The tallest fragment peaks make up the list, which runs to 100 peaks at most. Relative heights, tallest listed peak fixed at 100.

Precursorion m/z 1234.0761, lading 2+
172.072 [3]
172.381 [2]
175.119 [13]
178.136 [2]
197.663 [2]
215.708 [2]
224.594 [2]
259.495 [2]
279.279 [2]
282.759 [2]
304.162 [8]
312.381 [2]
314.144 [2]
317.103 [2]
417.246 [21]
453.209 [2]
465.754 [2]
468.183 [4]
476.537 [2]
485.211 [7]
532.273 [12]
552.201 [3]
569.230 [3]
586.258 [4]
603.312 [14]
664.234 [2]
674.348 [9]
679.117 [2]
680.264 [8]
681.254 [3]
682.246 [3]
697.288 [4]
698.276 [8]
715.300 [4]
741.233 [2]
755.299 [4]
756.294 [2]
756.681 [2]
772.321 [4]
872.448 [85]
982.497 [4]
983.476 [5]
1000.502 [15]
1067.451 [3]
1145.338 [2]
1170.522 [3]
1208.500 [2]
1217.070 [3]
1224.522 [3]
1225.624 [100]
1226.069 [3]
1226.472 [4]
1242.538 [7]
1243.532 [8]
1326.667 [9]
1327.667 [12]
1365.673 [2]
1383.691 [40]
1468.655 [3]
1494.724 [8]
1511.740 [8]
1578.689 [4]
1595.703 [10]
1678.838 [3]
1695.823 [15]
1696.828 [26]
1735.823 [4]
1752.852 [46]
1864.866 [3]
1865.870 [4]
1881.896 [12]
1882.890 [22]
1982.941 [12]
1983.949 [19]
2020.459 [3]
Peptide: GNANQTEGPSQGTPQQPTAADLER (prob. 0.99)
PTMs: none | Formula: C99H159N33O41 | Precursor error: +0.2 ppm | Intensity explained: 87% | Cleavages seen: 17 of 23 | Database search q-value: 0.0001 | From protein: Sll0931 protein (sll0931, P72868) | Measured neutral mass: 2466.138 Da
Matched peaks: 172.072 -> b(2) | 175.119 -> y(1) | 304.162 -> y(2) | 314.144 -> int ANQ | 417.246 -> y(3) | 468.183 -> b(5)-NH3 | 485.211 -> b(5) | 532.273 -> y(4) | 569.230 -> b(6)-NH3 | 586.258 -> b(6) | 603.312 -> y(5) | 674.348 -> y(6) | 697.288 -> b(7)-H2O | 698.276 -> b(7)-NH3 | 715.300 -> b(7) | 755.299 -> b(8)-NH3 | 772.321 -> b(8) | 872.448 -> y(8) | 982.497 -> y(9)-H2O | 983.476 -> y(9)-NH3 | 1000.502 -> y(9) | 1224.522 -> b(13)-H2O | 1225.624 -> y(11) | 1242.538 -> b(13) | 1243.532 -> b(13) M+1 | 1326.667 -> y(12) | 1327.667 -> y(12) M+1 | 1365.673 -> y(13)-H2O | 1383.691 -> y(13) | 1494.724 -> y(14)-NH3 | 1511.740 -> y(14) | 1578.689 -> b(16)-NH3 | 1595.703 -> b(16) | 1695.823 -> y(16) | 1696.828 -> y(16) M+1 | 1735.823 -> y(17)-NH3 | 1752.852 -> y(17) | 1881.896 -> y(18) | 1882.890 -> y(18) M+1 | 1982.941 -> y(19) | 1983.949 -> y(19) M+1

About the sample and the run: Sampled organism(s): Synechocystis sp. PCC 6803 substr. GT-I. The study asks why oscillating transcription under day-night cycles does not translate into oscillating protein levels in cyanobacteria. Synechocystis sp. PCC 6803 was grown in a turbidostat photobioreactor under an artificial sinusoidal day-night light regime and sampled at five diurnal time points in duplicate. The runs are the shotgun proteomics layer of a transcriptome, translatome and proteome comparison. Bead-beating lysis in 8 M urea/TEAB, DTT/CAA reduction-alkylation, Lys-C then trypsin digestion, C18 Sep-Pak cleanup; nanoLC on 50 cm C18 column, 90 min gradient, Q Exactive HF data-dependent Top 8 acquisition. For digestion, trypsin was used. Recorded with HCD fragmentation (instrument: Q Exactive HF).